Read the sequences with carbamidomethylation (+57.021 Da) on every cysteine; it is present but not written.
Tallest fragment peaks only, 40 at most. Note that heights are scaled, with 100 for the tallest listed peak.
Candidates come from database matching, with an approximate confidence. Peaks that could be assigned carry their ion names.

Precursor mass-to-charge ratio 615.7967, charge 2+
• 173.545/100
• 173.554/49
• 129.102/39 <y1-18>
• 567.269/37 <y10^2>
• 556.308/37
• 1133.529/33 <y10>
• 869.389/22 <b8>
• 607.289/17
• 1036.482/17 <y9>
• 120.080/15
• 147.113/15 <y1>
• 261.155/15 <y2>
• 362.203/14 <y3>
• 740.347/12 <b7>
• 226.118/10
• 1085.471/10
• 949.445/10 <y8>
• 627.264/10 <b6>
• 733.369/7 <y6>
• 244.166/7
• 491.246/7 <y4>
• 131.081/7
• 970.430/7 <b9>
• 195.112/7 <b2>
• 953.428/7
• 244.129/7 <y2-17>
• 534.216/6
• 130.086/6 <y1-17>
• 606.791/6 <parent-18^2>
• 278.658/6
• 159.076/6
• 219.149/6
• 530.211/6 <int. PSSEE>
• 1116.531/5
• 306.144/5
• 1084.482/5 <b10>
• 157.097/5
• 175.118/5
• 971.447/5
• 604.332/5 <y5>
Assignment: PPSSEELETNK, probability 0.99
Mods: none; Chemical formula: C51H83N13O22; Precursor error: +1.0 ppm; Explained intensity: 48%; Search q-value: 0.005; Measured neutral mass: 1229.579 Da

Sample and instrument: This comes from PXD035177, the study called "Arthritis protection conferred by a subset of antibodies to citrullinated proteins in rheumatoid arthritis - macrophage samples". Derived from Mus musculus. Conditions of this sample: material: macrophage protein extract; treatment: LPS stimulation overnight; dose: 500 ng/ml LPS; extract: immunoprecipitation with biotinylated monoclonal antibody. Proteins were digested with trypsin. Instrument: Orbitrap Fusion Lumos (fragmentation by HCD).